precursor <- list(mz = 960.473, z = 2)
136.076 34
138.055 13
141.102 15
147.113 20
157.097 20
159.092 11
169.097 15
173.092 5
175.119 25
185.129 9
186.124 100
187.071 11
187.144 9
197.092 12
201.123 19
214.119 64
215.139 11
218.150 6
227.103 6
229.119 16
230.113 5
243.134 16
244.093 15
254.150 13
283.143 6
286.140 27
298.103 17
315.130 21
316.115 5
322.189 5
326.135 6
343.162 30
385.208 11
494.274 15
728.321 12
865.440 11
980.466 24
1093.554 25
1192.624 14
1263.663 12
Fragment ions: {"175.119": "y1", "322.189": "y2", "494.274": "y4", "865.440": "y7", "980.466": "y8", "1093.554": "y9", "1192.624": "y10", "1263.663": "y11", "214.119": "b2", "343.162": "b3", "728.321": "b7", "197.092": "b2-NH3", "326.135": "b3-NH3", "186.124": "a2", "173.092": "TA internal", "187.071": "AD internal", "201.123": "VE-CO internal", "215.139": "EL-CO internal", "229.119": "VE internal", "243.134": "EL internal", "244.093": "DQ internal", "298.103": "EAD-H2O internal", "315.130": "ADQ internal", "316.115": "EAD internal"}
Likeliest peptide: NVEADQAVIDELETAFR [almost certain, 99%]
Modified residues: none
Theoretical neutral mass: 1918.9272 Da

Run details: In terms of species, the sample is from Vibrio anguillarum. The digestion used trypsin. Tandem mass spectra were obtained on Q Exactive by means of HCD fragmentation.